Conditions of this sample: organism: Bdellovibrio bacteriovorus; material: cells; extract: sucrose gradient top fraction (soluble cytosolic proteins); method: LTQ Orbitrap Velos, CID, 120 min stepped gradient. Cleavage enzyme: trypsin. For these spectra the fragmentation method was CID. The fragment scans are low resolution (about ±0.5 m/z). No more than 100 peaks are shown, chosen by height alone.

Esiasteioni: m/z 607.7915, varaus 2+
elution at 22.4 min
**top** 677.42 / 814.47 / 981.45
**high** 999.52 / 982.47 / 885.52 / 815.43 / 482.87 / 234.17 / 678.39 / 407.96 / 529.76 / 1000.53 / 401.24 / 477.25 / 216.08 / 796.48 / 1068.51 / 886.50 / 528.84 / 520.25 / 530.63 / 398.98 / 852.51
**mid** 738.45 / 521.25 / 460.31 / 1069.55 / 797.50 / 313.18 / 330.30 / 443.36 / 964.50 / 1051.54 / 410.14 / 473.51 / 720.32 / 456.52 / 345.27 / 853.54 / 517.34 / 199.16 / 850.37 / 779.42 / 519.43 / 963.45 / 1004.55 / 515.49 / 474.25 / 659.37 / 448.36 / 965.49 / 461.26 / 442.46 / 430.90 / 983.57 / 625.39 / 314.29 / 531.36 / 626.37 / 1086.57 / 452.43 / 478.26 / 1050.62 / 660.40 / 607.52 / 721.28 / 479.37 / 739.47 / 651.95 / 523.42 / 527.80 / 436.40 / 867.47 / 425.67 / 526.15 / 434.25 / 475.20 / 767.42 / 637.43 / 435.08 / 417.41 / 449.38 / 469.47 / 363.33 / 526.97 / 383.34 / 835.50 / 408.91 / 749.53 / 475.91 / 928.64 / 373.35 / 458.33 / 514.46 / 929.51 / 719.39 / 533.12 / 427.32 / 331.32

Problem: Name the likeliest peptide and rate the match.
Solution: SQNAHSLNESK
P(correct): 0.99

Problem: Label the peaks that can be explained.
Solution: 234.17 y2, 363.33 y3, 477.25 y4, 677.42 y6, 814.47 y7, 407.96 y7^2, 885.52 y8, 443.36 y8^2, 999.52 y9, 216.08 b2, 401.24 b4, 625.39 b6, 738.45 b7, 852.51 b8, 981.45 b9, 1068.51 b10, 345.27 y3-H2O, 659.37 y6-H2O, 796.48 y7-H2O, 867.47 y8-H2O, 199.16 b2-NH3, 313.18 b3-NH3, 383.34 b4-H2O, 520.25 b5-H2O, 720.32 b7-H2O, 835.50 b8-NH3, 963.45 b9-H2O, 964.50 b9-NH3, 1051.54 b10-NH3, 330.30 b3 or y6-H2O^2, 478.26 y4+i, 678.39 y6+i, 739.47 b7+i, 797.50 y7-H2O+i, 815.43 y7+i, 853.54 b8+i, 886.50 y8+i, 965.49 b9-NH3+i, 982.47 b9+i, 1000.53 y9+i, 1069.55 b10+i